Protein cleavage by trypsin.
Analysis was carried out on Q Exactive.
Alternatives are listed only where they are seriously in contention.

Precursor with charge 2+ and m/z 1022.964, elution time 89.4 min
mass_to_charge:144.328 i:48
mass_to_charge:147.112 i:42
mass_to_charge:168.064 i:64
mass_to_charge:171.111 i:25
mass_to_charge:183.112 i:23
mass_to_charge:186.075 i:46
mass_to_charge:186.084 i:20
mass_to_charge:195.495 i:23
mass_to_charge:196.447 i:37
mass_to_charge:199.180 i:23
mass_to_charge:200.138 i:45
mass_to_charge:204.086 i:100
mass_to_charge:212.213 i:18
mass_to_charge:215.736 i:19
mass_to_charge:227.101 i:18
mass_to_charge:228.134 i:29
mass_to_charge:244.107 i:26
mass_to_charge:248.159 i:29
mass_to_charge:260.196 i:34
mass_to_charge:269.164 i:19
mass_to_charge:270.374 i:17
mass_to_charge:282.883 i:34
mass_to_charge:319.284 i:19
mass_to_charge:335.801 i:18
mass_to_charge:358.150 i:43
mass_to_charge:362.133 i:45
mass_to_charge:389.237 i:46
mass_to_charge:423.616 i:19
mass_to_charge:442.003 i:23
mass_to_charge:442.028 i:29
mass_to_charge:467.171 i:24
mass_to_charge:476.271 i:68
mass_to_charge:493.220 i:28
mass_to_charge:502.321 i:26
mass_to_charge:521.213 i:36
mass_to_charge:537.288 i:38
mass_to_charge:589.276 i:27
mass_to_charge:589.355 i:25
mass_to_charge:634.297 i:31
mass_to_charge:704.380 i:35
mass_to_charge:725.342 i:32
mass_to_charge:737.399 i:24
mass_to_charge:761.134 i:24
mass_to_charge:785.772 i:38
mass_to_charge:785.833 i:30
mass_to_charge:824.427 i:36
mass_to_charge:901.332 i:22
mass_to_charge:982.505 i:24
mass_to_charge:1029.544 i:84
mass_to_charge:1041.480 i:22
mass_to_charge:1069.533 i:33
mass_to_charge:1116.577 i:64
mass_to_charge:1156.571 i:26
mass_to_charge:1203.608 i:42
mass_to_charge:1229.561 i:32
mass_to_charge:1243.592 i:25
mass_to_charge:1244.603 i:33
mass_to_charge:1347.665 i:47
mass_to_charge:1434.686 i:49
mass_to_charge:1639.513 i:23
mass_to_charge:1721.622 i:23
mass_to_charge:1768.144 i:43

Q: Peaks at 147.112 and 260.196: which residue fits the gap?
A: The gap comes to 113.084. The residue that fits is leucine or isoleucine (L/I), residue mass 113.084.

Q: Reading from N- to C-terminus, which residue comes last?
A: Lysine, symbol K.

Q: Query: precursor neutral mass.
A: The neutral mass is 2043.913 Da, from (m/z − 1.00728) × 2.

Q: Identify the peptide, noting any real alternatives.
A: DTYSGSSGSSSPEVDISELK 0.99

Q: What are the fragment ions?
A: 147.112: y1 | 260.196: y2 | 362.133: b3-H2O | 389.237: y3 | 467.171: b4 | 476.271: y4 | 589.355: y5 | 704.380: y6 | 1029.544: y9 | 1116.577: y10 | 1203.608: y11 | 1347.665: y13 | 1434.686: y14